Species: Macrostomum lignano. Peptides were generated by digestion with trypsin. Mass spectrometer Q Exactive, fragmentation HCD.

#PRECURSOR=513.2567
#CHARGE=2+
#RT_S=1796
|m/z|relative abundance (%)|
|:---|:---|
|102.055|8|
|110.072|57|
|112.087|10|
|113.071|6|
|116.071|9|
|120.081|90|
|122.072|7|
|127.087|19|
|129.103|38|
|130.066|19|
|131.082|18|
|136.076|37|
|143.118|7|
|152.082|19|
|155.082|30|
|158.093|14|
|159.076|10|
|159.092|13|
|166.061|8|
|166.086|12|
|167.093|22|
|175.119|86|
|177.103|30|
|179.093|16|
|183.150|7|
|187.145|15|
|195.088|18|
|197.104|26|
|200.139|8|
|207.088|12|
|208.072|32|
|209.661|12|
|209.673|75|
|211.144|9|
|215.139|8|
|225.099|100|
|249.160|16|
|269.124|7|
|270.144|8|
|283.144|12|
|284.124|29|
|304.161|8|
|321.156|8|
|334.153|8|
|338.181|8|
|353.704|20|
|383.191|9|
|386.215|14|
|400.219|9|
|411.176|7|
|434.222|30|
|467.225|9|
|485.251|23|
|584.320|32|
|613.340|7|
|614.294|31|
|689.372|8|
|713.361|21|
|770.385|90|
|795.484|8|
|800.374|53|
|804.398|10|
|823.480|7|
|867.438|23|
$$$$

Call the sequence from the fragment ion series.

The precursor's neutral mass is 1024.499 Da, given m/z 513.2567 and charge 2+.

y ladder, read from the C-terminal end, beginning with water plus a proton (19.018):
y1 175.119: +156.101 = R
y2 338.181: +163.062 = Y
y3 485.251: +147.070 = F
y4 584.320: +99.069 = V
y5 713.361: +129.041 = E
y6 770.385: +57.024 = G
y7 867.438: +97.053 = P
How far from the last y ion to MH+? 158.07 = a gap, perhaps A + S, or G + T

These singly charged ions give only part of the sequence: [158.07]PGEVFYR.

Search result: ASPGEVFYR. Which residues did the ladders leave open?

- AS: calculated 158.069, observed 158.07
Peptide mass: 1024.498 Da (calculated).

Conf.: high, 99%
Ions assigned: imm F (120.081) | y6 (770.385) | y1 (175.119) | imm Y (136.076) | y4 (584.320) | y7++ (434.222) | internal PGE (284.124) | y7 (867.438) | y3 (485.251) | y5 (713.361) | a2 (131.082) | y1-NH3 (158.093) | imm R-NH3 (112.087) | b2 (159.076) | internal PGEV (383.191) | imm E (102.055) | y2 (338.181) | y2-NH3 (321.156)